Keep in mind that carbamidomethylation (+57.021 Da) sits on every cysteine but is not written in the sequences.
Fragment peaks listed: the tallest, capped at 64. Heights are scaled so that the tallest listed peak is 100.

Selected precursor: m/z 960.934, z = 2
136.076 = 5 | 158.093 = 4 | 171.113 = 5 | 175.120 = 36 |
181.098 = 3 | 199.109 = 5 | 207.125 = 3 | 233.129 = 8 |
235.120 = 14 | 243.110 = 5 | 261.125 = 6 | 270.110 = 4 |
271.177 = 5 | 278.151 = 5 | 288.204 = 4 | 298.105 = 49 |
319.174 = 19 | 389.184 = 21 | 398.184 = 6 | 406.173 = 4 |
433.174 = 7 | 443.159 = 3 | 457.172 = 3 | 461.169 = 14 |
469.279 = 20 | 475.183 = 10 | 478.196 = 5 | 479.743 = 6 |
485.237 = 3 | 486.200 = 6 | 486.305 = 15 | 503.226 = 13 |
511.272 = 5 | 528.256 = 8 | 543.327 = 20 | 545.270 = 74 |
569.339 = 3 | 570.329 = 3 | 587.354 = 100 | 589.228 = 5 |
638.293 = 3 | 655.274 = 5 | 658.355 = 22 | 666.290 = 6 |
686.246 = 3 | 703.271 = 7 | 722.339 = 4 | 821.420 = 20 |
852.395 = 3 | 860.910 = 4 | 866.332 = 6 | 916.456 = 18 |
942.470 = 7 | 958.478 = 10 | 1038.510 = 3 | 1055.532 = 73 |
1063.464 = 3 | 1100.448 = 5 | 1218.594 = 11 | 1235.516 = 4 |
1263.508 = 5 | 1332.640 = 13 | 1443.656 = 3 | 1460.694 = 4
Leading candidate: (fo)-GDPYQNYPHYIPEGSR (90%)
Mods: formylation on the N-terminus | Chemical formula: C86H117N23O28 | Calculated monoisotopic mass: 1919.8438 Da | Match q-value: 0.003 | Source protein: Hydrazine synthase subunit alpha (kuste2861, Q1Q0T2) | Location: 70-85 | Protein's organism: Kuenenia stuttgartiensis | Neutral mass: 1919.853 Da
Peak assignments:
136.076 = 5 "imm Y" | 158.093 = 4 "y1-NH3" | 171.113 = 5 "?" | 175.120 = 36 "y1" |
181.098 = 3 "?" | 199.109 = 5 "?" | 207.125 = 3 "int PH-CO" | 233.129 = 8 "int PY-CO" |
235.120 = 14 "int PH" | 243.110 = 5 "int QN" | 261.125 = 6 "int PY" | 270.110 = 4 "a3" |
271.177 = 5 "?" | 278.151 = 5 "?" | 288.204 = 4 "?" | 298.105 = 49 "b3" |
319.174 = 19 "y3" | 389.184 = 21 "int PYQ" | 398.184 = 6 "int YPH" | 406.173 = 4 "int YQN" |
433.174 = 7 "a4" | 443.159 = 3 "b4-H2O" | 457.172 = 3 "?" | 461.169 = 14 "b4" |
469.279 = 20 "?" | 475.183 = 10 "?" | 478.196 = 5 "?" | 479.743 = 6 "y8 2+" |
485.237 = 3 "?" | 486.200 = 6 "?" | 486.305 = 15 "?" | 503.226 = 13 "int PYQN" |
511.272 = 5 "int PHYI" | 528.256 = 8 "?" | 543.327 = 20 "?" | 545.270 = 74 "y5" |
569.339 = 3 "?" | 570.329 = 3 "?" | 587.354 = 100 "?" | 589.228 = 5 "b5" |
638.293 = 3 "?" | 655.274 = 5 "?" | 658.355 = 22 "y6" | 666.290 = 6 "int PYQNY" |
686.246 = 3 "b6-NH3" | 703.271 = 7 "b6" | 722.339 = 4 "y12-NH3 2+" | 821.420 = 20 "y7" |
852.395 = 3 "y14-NH3 2+" | 860.910 = 4 "y14 2+" | 866.332 = 6 "b7" | 916.456 = 18 "?" |
942.470 = 7 "?" | 958.478 = 10 "y8" | 1038.510 = 3 "y9-NH3" | 1055.532 = 73 "y9" |
1063.464 = 3 "?" | 1100.448 = 5 "b9" | 1218.594 = 11 "y10" | 1235.516 = 4 "a10" |
1263.508 = 5 "b10" | 1332.640 = 13 "y11" | 1443.656 = 3 "?" | 1460.694 = 4 "y12"

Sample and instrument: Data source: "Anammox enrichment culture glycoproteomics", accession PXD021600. The study covers Candidatus Kuenenia stuttgartensis and Candidatus Brocadia sapporoensis. Recorded for this sample: material: enrichment culture biomass. Digestion of the proteins employed trypsin. The peptide ions were fragmented by HCD; the mass spectrometer was Q Exactive.